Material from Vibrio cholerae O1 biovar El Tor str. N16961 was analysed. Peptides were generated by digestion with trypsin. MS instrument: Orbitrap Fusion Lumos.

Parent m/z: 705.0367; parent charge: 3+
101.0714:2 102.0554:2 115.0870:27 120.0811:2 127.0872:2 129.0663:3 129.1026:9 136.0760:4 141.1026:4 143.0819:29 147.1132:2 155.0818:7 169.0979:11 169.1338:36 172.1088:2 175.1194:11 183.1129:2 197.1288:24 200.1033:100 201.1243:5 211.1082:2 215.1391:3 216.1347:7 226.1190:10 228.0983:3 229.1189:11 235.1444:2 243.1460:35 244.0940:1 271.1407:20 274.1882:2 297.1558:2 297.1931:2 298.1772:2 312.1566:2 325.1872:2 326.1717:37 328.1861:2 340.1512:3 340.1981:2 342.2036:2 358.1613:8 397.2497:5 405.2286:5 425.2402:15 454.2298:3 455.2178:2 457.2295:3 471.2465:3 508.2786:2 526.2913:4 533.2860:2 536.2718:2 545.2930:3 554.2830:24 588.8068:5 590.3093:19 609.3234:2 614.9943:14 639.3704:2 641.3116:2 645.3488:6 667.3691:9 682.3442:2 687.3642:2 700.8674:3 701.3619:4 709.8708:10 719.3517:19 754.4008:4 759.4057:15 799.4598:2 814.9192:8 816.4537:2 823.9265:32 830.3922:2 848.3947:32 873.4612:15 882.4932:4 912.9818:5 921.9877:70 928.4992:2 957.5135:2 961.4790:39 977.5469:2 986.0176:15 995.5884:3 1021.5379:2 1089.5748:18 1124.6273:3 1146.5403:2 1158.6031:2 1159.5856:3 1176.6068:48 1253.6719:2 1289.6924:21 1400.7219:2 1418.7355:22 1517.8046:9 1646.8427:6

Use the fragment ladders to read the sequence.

Taking the precursor at m/z 705.0367 with its charge of 3+, we get a neutral mass of 2112.088 Da.

y series | from C-terminus | start H2O + H+ (19.018):
y1 175.1194: +156.1016 = R
y2 274.1882: +99.0688 = V
y3 405.2286: +131.0404 = M
y4 533.2860: +128.0574 = Q
y5 590.3093: +57.0233 = G
y6 719.3517: +129.0424 = E
y7 848.3947: +129.0430 = E
y8 961.4790: +113.0843 = L/I
y9 1089.5748: +128.0958 = K
y10 1176.6068: +87.0320 = S
y11 1289.6924: +113.0856 = L/I
y12 1418.7355: +129.0431 = E
y13 1517.8046: +99.0691 = V
y14 1646.8427: +129.0381 = E
Last y -> MH+ (whole peptide): 466.25 = unidentified residues

The b-ion series, read from the N-terminus, with a start of 1.007 (one proton):
b2 143.0819: +142.0746 = maybe A + A
b3 200.1033: +57.0214 = G
b4 271.1407: +71.0374 = A

Between the cleavages of b 271.1407 and y 1646.8427, by the precursor mass: 196.12 = a gap (could be P + V, in either order)

The steps fix [142.0746]GA[196.12]EVELSKLEEGQMVR, where a mass stands for residues that they leave open. Read L as L or I.

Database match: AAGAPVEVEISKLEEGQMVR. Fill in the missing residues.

AA weighs 142.074, for the gap of 142.0746.
PV weighs 196.121, for the gap of 196.12.
The peptide's calculated mass is 2112.089 Da.

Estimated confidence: confident
Ion assignments:
200.10	b3
921.99	y16++
1176.61	y10
961.48	y8
326.17	PVE internal
169.13	PV-CO internal
243.15	a4
823.93	y14++
848.39	y7
143.08	b2
115.09	a2
197.13	PV internal
554.28	PVEVE internal
1418.74	y12
1289.69	y11
271.14	b4
590.31	y5
719.35	y6
1089.57	y9
986.02	y18++
759.41	y13++
425.24	PVEV internal
873.46	y15++
175.12	y1
229.12	VE internal
169.10	AP internal
709.87	y12++
226.12	GAP internal
667.37	PVEVEI internal
1517.80	y13
814.92	y14-H2O++
358.16	EVE internal
216.13	SK internal
1646.84	y14
645.35	y11++
588.81	y10++
201.12	IS internal
405.23	y3
912.98	y16-H2O++
141.10	AP-CO internal
701.36	y12-NH3++
545.29	y9++
129.07	AG internal
457.23	VEVE internal
1159.59	y10-NH3
471.25	EVEI internal
340.15	EVE-H2O internal
700.87	y12-H2O++
211.11	VE-H2O internal
533.29	y4
274.19	y2
1158.60	y10-H2O
101.07	imm(Q)
325.19	GAPV internal
957.51	y17++
328.19	VEV internal
183.11	IS-H2O internal
1400.72	y12-H2O
1021.54	y19++
342.20	VEI internal
830.39	y7-H2O
102.06	imm(E)
172.11	a3
297.16	AGAP internal